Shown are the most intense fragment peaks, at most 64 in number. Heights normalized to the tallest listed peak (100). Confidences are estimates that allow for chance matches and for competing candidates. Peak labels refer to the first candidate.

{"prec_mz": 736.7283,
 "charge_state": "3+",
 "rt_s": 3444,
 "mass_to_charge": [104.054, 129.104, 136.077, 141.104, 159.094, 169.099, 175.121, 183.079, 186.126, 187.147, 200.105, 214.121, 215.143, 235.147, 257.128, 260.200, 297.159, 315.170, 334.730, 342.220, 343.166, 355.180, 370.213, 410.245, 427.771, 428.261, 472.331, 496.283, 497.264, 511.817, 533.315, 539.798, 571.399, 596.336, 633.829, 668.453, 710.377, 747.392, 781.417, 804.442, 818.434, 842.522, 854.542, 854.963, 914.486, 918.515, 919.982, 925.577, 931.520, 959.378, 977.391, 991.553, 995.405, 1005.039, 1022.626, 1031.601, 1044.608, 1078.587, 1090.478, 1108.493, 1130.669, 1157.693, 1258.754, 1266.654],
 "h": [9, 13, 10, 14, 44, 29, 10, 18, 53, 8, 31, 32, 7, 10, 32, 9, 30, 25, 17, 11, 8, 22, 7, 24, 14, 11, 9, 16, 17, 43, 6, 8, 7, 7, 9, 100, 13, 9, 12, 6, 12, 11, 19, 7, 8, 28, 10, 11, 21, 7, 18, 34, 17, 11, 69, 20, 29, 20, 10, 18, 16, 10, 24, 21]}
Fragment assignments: y_1 at 175.121, y_4 at 497.264, y_5 at 596.336, y_6 at 710.377, y_7 at 781.417, y_9 at 991.553, y_9^2 at 496.283, y_10 at 1078.587, y_10^2 at 539.798, y_12 at 1266.654, y_12^2 at 633.829, y_14^2 at 747.392, y_17^2 at 919.982, y_19^2 at 1005.039, b_2 at 200.105, b_3 at 257.128, b_4 at 370.213, b_2-NH3 at 183.079, a_4 at 342.220, M immonium at 104.054
Sequence: AQGLMTLNLGMSPLANVGQHR
Conf.: 99%
PTMs: none
Formula: C93H158N30O28S2
Calculated monoisotopic mass: 2207.1303 Da
Share of listed intensity explained: 25%
Bonds covered: 12 of 20
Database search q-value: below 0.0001
Protein's organism: Leuconostoc gasicomitatum
Order not shown by the fragments: A1-Q2, M5-L7, N8-L9, G10-M11, P13-L14, G18-H20

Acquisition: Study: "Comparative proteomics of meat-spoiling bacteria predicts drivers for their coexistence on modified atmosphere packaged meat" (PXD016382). The enzyme used for digestion was trypsin. Instrument = Q Exactive HF-X; fragmentation = HCD.